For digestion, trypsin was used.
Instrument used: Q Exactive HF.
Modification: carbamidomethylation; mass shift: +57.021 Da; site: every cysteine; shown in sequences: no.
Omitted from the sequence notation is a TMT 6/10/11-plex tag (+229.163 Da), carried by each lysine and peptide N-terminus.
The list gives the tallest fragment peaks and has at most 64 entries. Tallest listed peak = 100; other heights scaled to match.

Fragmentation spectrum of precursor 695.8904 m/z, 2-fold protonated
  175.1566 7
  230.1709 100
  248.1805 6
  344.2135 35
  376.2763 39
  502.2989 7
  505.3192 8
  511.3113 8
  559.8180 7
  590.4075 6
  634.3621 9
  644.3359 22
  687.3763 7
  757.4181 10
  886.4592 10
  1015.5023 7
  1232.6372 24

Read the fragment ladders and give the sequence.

The precursor ion at m/z 695.8904 carries charge 2+, so its neutral mass is 1389.766 Da.

The y series goes from the C-terminus, and its starting value is water plus a proton (19.018):
y1 376.2763: +357.2585 = K(+229.16)
y2 505.3192: +129.0429 = E
y3 634.3621: +129.0429 = E
Last y -> MH+ (whole peptide): 756.41 = residues not identified by this step

b ions: N-terminus first, starting mass one proton (1.007):
b1 344.2135: +343.2062 = N with the terminal +229.16
b3 644.3359: +300.1224 = a gap consistent with H + Y, or N + W
b4 757.4181: +113.0822 = L/I
b5 886.4592: +129.0411 = E
b6 1015.5023: +129.0431 = E
Beyond the last b ion, up to the whole peptide (MH+, less water): 357.26 = K(+229.16)

That gives N(300.1224 Da)LEEK; these steps do not settle the rest. Leu and Ile weigh the same, so both are written L.

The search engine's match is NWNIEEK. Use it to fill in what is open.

WN weighs 300.122, for the gap of 300.1224.
Whole peptide: calculated 1389.766 Da, measured 1389.766.

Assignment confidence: near certain, 99%
Fragment assignments: 376.28: y1; 505.32: y2; 634.36: y3; 344.21: b1; 644.34: b3; 757.42: b4; 886.46: b5; 1015.50: b6; 502.30: a2; 687.38: parent-NH3^2; 230.17: whole tag